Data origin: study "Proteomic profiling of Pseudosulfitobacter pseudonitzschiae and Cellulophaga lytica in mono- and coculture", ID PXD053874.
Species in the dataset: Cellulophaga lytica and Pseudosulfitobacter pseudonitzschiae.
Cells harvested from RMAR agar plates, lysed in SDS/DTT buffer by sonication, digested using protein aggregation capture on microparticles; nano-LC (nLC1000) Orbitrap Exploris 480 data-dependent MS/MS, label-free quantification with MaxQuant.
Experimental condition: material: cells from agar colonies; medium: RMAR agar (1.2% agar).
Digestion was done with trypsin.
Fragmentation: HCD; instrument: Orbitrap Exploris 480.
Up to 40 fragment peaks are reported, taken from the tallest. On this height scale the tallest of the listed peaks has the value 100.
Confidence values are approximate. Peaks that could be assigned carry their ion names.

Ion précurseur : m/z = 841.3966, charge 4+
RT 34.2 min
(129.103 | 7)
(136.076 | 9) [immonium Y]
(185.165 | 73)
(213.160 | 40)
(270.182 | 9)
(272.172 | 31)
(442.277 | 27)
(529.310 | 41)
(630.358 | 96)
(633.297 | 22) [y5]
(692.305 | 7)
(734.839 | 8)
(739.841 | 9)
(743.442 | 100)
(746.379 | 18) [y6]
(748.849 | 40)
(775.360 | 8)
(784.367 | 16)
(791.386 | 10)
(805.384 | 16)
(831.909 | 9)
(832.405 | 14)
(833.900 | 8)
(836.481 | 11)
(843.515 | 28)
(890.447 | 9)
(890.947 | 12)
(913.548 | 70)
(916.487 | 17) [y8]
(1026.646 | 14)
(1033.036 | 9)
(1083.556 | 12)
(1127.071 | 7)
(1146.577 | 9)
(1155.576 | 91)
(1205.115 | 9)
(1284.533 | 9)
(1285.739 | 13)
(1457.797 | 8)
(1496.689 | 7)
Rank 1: EKHEMIAEANGQVDGIMANYNMGLITNNER
P(correct): 60%
Could also be: anything else (40%)
Apparently also in the isolation window: IVGSTNDYSKTAGSDIAVITSGIPR, charge 3, m/z 841.44; its peaks: b2 213.160, b3 270.182, y2 272.172, y4 442.277, y5 529.310, y6 630.358, y7 743.442, y9 913.548, y15 1457.797, b15 1496.689